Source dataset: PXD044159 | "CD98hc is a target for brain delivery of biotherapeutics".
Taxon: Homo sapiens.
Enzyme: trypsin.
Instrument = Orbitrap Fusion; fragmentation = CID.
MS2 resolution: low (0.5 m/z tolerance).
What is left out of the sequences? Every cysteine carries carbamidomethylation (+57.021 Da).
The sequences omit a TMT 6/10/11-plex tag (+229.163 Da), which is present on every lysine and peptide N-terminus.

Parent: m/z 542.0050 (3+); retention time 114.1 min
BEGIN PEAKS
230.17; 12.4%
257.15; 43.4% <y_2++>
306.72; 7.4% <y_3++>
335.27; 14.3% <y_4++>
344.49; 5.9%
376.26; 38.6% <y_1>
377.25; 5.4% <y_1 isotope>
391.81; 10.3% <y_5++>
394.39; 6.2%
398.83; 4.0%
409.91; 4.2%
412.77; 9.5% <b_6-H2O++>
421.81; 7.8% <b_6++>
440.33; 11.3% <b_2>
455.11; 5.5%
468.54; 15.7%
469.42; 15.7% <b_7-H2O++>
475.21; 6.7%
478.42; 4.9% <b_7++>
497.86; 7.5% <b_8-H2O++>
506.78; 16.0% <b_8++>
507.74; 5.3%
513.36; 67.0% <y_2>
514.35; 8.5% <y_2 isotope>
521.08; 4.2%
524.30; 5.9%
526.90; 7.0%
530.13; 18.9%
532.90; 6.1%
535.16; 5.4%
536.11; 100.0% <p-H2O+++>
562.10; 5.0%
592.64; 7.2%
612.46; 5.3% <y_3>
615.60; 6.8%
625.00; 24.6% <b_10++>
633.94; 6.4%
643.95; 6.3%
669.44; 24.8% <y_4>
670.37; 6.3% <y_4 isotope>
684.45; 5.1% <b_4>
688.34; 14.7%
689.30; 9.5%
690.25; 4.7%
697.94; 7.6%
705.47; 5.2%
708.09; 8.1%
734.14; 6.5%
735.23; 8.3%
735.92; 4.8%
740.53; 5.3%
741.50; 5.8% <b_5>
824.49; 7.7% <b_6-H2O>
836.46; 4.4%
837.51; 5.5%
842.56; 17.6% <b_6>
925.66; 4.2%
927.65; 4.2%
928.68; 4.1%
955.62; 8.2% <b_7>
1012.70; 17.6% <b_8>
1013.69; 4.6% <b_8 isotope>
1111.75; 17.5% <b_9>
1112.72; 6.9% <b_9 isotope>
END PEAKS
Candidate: PLPFGTLGVHK (0.99)
Formula: C72[13C]8H128N16[15N]2O17
Mass error: +1.1 ppm
Intensity explained: 68%
Cleavages seen: 8 of 10
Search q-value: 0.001
From protein: DNA ligase 3 (LIG3, P49916)
Location: 571-581
Organism: Homo sapiens
Measured neutral mass: 1622.993 Da
Order taken from the database: P1-L2, P3-F4